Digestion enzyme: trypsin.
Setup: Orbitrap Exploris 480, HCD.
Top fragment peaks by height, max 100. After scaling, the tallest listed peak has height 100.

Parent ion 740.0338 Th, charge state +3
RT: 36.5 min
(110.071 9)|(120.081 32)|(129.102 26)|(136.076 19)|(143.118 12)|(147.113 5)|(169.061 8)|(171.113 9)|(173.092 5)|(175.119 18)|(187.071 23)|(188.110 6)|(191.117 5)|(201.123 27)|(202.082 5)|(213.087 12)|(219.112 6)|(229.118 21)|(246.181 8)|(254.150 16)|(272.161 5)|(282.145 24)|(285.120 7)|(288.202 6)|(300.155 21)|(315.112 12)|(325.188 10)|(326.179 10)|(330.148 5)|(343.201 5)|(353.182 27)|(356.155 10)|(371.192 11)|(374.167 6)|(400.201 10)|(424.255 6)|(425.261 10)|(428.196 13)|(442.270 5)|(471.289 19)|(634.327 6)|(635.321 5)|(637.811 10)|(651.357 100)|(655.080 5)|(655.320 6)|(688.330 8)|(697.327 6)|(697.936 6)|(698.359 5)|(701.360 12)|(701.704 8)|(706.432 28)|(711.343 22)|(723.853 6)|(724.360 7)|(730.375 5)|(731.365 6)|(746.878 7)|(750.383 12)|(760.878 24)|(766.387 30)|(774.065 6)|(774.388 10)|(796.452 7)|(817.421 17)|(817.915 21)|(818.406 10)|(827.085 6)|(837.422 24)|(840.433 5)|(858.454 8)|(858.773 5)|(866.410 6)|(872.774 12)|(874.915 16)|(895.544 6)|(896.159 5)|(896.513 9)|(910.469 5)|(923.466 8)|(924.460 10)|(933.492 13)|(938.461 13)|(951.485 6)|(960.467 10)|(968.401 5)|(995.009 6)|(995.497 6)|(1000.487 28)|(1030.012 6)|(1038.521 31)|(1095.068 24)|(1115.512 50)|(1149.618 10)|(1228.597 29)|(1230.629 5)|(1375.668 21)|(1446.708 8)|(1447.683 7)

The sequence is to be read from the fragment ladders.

Since the precursor at m/z 740.0338 has charge 3+, its neutral mass is 2217.080 Da.

From the C-terminus, the y series, with water plus one proton (19.018) as its origin:
y1 175.119: +156.101 = R
y2 288.202: +113.083 = L/I
y3 425.261: +137.059 = H
y5 651.357: +226.096 = perhaps E + P (order unknown)
y6 766.387: +115.030 = D
y7 837.422: +71.035 = A
y8 1000.487: +163.065 = Y
y9 1115.512: +115.025 = D
y10 1228.597: +113.085 = L/I
y11 1375.668: +147.071 = F
y12 1446.708: +71.040 = A
The gap from the last y ion to the whole peptide (MH+) is 771.38, which corresponds to a gap of unknown composition

The b ions, taken from the N-terminus, build up from a proton (1.007):
b 187.071: +186.064 = perhaps W, or A + D, or E + G (order unknown)
b 300.155: +113.084 = L/I
b 371.192: +71.037 = A

Joining the ladders at b 371.192 and y 1446.708: 401.19 = a gap of unknown composition

Reading, N- to C-terminus: [gap 186.064]LA[gap 401.19]AFLDYAD[gap 226.096]HLR (unresolved stretches are given as masses). Each L may be isoleucine.

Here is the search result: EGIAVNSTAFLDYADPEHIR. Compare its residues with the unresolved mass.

186.064 = EG (calculated 186.064)
401.19 = VNST (calculated 401.191)
226.096 = PE (calculated 226.095)
Whole peptide: calculated 2217.070 Da, measured 2217.080.

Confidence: very strong
Assigned peaks: 175.119 [y1] | 288.202 [y2] | 425.261 [y3] | 651.357 [y5] | 326.179 [y5 2+] | 766.387 [y6] | 837.422 [y7] | 1000.487 [y8] | 1115.512 [y9] | 1228.597 [y10] | 1375.668 [y11] | 688.330 [y11 2+] | 1446.708 [y12] | 723.853 [y12 2+] | 874.915 [y15 2+] | 924.460 [y16 2+] | 187.071 [b2] | 300.155 [b3] | 371.192 [b4] | 634.327 [y5-NH3] | 866.410 [y15-NH3 2+] | 169.061 [b2-H2O] | 282.145 [b3-H2O] | 353.182 [b4-H2O] | 272.161 [a3] | 143.118 [GI-CO internal] | 171.113 [GI internal] | 173.092 [TA internal] | 191.117 [AF-CO internal] | 201.123 [LD-CO internal] | 202.082 [NS internal] | 213.087 [DP internal] | 219.112 [AF internal] | 229.118 [LD internal] | 374.167 [NSTA internal] | 110.071 [imm. H] | 120.081 [imm. F] | 136.076 [imm. Y] | 724.360 [y12 2+ 13C]